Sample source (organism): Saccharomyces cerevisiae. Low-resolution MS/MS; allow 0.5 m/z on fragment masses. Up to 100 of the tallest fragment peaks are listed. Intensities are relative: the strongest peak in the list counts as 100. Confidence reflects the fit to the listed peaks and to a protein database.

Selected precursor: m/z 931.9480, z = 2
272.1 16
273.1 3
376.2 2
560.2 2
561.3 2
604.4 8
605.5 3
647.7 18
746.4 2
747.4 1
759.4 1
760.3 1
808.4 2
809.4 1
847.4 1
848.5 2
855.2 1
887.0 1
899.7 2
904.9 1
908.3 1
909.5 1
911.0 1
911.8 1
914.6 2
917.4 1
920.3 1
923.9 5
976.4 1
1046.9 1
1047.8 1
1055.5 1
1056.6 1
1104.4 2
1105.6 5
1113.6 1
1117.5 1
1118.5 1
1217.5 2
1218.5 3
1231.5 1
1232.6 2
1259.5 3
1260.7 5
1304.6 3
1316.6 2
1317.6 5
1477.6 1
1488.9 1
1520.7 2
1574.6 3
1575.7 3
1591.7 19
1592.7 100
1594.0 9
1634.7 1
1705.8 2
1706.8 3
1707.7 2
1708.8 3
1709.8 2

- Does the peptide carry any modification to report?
  Yes, it carries a TMT 6/10/11-plex tag on the N-terminus and carbamidomethylation on C10.

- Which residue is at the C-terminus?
  That is arginine (R).

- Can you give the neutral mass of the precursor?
  A neutral mass of 1861.881 Da follows from (m/z − 1.00728) × 2.

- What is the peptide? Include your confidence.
    (+229.16)-NSEWTQELVC(+57.02)DPR [0.99]

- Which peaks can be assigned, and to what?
  272.1 (y2) | 560.2 (b3) | 1104.4 (b7) | 1316.6 (b9) | 1574.6 (b11-NH3) | 1591.7 (b11)

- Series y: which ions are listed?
  y2.